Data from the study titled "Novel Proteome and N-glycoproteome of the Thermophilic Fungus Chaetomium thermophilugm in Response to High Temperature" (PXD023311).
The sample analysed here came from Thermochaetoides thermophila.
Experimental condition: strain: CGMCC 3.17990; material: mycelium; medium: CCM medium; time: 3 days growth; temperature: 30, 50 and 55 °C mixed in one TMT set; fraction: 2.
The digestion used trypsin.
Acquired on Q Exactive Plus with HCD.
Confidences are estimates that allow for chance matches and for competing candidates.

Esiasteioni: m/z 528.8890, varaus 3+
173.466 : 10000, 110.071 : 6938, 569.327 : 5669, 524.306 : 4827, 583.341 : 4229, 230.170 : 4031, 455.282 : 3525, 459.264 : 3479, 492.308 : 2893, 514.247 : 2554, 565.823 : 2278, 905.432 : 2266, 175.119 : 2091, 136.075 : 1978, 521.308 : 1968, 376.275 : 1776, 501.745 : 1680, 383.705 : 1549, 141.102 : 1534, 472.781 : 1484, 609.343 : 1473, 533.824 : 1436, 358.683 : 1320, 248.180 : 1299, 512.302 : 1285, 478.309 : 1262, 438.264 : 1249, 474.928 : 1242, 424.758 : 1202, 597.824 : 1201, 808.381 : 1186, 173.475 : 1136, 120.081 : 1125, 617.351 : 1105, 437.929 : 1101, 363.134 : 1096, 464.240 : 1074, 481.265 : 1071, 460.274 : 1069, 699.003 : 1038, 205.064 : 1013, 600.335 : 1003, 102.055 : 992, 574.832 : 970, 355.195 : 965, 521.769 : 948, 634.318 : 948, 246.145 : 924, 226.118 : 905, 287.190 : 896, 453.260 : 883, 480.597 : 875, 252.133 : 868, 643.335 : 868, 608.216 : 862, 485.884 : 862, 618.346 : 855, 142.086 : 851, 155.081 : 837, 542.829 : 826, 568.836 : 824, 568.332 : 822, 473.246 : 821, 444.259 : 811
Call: (+229.16)-GPAGGMGGMGGMGGMM, highly likely, 85%
Mods: a TMT 6/10/11-plex tag on the N-terminus
Monoisotopic mass: 1583.6590 Da
Precursor mass error: -8.7 ppm
Explained intensity: 14%
Backbone bonds with an ion: 4 of 15
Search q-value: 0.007
Organism: Chaetomium thermophilum
Observed mass: 1583.645 Da
Interpreted peaks:
* 287.190 = b1
* 455.282 = b3
* 512.302 = b4
* 569.327 = b5
* 230.170 = cleaved tag